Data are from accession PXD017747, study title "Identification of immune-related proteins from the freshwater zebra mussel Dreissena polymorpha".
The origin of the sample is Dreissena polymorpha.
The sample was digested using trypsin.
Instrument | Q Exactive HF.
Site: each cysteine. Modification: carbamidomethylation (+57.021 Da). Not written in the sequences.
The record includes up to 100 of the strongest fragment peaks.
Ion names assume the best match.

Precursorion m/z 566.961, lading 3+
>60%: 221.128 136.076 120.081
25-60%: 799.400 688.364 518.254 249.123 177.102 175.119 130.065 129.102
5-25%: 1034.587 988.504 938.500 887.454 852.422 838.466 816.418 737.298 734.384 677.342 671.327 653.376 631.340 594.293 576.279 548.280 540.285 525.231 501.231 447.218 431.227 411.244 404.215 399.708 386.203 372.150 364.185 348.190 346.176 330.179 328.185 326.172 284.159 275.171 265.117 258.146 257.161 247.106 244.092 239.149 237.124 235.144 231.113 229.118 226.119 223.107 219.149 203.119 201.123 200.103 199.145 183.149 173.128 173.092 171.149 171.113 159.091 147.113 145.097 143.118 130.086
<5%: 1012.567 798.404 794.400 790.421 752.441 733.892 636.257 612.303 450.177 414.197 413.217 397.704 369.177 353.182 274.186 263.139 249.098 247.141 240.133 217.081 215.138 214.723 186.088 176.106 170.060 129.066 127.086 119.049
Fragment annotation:
147.11 → y1
275.17 → y2
404.22 → y3
518.25 → y4
631.34 → y5
688.36 → y6
816.42 → y7
887.45 → y8
988.50 → y9
249.12 → b2
348.19 → b3
612.30 → b5
129.10 → y1-H2O
130.09 → y1-NH3
257.16 → y2-H2O
258.15 → y2-NH3
386.20 → y3-H2O
501.23 → y4-NH3
671.33 → y6-NH3
798.40 → y7-H2O
399.71 → y7-H2O²⁺
231.11 → b2-H2O
330.18 → b3-H2O
594.29 → b5-H2O
794.40 → b7-H2O
221.13 → a2
143.12 → GI-CO internal
145.10 → TA-CO internal
171.11 → GI internal
173.09 → TA internal
173.13 → TV-CO internal
186.09 → QG internal
200.10 → AQ internal
201.12 → TV internal
219.15 → FV-CO internal
235.14 → VY-CO internal
237.12 → YT-CO internal
244.09 → NE internal
247.11 → YT-H2O internal
247.14 → FV internal
263.14 → VY internal
265.12 → YT internal
346.18 → VYT-H2O internal
364.19 → VYT internal
372.15 → NEQ internal
414.20 → GINE internal
120.08 → immonium F
136.08 → immonium Y
Best candidate: TFVYTVTAQGINEQK
Est. probability: 0.98
Other possibilities: nothing close
PTMs: none | Calculated monoisotopic mass: 1697.8625 Da | Matched intensity: 65% | Bonds covered: 12 of 14 | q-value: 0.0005 | Species: Dreissena polymorpha | Residues whose order the peaks leave open: T1-F2, Y4-T5